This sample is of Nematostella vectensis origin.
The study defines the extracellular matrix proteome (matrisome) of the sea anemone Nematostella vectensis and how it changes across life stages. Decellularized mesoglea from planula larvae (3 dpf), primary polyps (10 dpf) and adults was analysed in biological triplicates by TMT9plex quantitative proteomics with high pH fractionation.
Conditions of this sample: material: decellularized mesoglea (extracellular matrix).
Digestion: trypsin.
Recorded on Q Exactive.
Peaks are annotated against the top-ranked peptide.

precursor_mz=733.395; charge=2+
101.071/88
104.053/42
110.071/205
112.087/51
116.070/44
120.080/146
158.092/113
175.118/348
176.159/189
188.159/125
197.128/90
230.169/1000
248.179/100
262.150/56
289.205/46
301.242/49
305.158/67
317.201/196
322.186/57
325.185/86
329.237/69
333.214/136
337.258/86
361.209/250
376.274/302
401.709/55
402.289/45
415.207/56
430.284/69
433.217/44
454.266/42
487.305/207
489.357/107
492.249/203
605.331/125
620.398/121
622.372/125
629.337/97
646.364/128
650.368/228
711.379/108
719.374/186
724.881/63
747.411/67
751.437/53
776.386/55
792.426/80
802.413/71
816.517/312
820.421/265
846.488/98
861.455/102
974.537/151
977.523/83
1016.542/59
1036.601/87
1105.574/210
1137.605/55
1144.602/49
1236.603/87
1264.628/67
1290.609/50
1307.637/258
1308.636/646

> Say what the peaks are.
[(230.169, "tag ion"), (175.118, "y1"), (820.421, "b5"), (361.209, "b1"), (1105.574, "y9"), (492.249, "b2"), (719.374, "b4"), (974.537, "y8"), (120.080, "immonium F"), (333.214, "a1"), (646.364, "y5"), (605.331, "b3"), (158.092, "y1-NH3"), (861.455, "y7"), (629.337, "y5-NH3"), (101.071, "immonium Q"), (325.185, "internal PVQ"), (792.426, "a5"), (802.413, "b5-H2O"), (305.158, "y2-NH3"), (747.411, "y6"), (724.881, "precursor-NH3^2"), (1016.542, "b7"), (322.186, "y2"), (112.087, "immonium R-NH3"), (1144.602, "b8"), (433.217, "y3-NH3"), (104.053, "immonium M")]

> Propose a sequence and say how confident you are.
{"(tmt)-MMLNTPVQFR": 0.99}

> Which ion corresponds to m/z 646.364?
m/z 646.364 is assigned as y5, that is, the last 5 residues (PVQFR), charge 1+.

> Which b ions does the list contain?
b1, b2, b3, b4, b5, b7 and b8.